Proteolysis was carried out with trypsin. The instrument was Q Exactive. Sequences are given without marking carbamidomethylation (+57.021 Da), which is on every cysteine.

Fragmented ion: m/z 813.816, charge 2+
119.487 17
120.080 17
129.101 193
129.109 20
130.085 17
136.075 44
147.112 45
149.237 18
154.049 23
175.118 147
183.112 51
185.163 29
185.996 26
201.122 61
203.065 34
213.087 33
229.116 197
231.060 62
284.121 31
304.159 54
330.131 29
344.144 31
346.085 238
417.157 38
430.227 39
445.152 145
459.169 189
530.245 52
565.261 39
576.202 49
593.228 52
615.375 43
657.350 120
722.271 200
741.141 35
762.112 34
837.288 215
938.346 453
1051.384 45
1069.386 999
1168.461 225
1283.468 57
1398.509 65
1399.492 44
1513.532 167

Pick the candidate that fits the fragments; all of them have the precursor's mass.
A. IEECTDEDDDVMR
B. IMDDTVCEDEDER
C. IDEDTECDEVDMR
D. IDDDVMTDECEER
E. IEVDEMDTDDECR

D. Matches (b and y ions) = 2 for A, 4 for B, 4 for C, 14 for D and 2 for E.

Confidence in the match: 0.99
Fragment ions: {"y1": 175.118, "a2": 201.122, "int(DD-CO)": 203.065, "b2": 229.116, "int(DD)": 231.060, "y2": 304.159, "b3": 344.144, "int(DDD)": 346.085, "int(DDDV)": 445.152, "b4": 459.169, "y4-NH3": 576.202, "y4": 593.228, "y5": 722.271, "y6": 837.288, "y7": 938.346, "y8-H2O": 1051.384, "y8": 1069.386, "y9": 1168.461, "y10": 1283.468, "y11": 1398.509, "y12": 1513.532}